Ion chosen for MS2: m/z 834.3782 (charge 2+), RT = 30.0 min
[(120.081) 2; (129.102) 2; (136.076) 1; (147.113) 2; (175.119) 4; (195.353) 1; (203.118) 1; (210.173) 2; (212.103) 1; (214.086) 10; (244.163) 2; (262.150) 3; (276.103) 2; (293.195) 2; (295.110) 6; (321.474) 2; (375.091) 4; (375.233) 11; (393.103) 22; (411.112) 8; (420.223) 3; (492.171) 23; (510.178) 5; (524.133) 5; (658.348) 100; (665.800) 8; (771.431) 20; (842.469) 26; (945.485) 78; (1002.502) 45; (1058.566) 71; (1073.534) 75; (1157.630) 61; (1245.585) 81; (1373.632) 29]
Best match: FM[Oxidation]QGDAC[Carbamidomethyl]ALPADLSR - confident, 99%
Modified residues: oxidation on M2 and carbamidomethylation on C7; Molecular formula: C69H110N20O24S2; Theoretical neutral mass: 1666.7443 Da; Error: -1.5 ppm; Cleavages seen: 10 of 14; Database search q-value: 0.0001; Source protein: Methyltransferase type 11 domain-containing protein (CHLRE_12g503650v5, A8IJL8)
Matched peaks:
[(120.081) 2 <Imm-F>; (129.102) 2 <n/a>; (136.076) 1 <n/a>; (147.113) 2 <n/a>; (175.119) 4 <y1>; (195.353) 1 <n/a>; (203.118) 1 <n/a>; (210.173) 2 <n/a>; (212.103) 1 <n/a>; (214.086) 10 <n/a>; (244.163) 2 <n/a>; (262.150) 3 <y2>; (276.103) 2 <n/a>; (293.195) 2 <n/a>; (295.110) 6 <b2>; (321.474) 2 <n/a>; (375.091) 4 <n/a>; (375.233) 11 <y3>; (393.103) 22 <n/a>; (411.112) 8 <n/a>; (420.223) 3 <n/a>; (492.171) 23 <n/a>; (510.178) 5 <n/a>; (524.133) 5 <n/a>; (658.348) 100 <y6>; (665.800) 8 <n/a>; (771.431) 20 <y7>; (842.469) 26 <y8>; (945.485) 78 <n/a>; (1002.502) 45 <y9>; (1058.566) 71 <n/a>; (1073.534) 75 <y10>; (1157.630) 61 <n/a>; (1245.585) 81 <y12>; (1373.632) 29 <y13>]

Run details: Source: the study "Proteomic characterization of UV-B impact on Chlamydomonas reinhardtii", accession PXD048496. The biological source of the sample is Chlamydomonas reinhardtii. Conditions of this sample: material: cells, membrane-enriched pellet; treatment: control (UV-B blocked); time: 16 h; medium: High Salt Medium. Digested with trypsin. Data were collected on Q Exactive HF.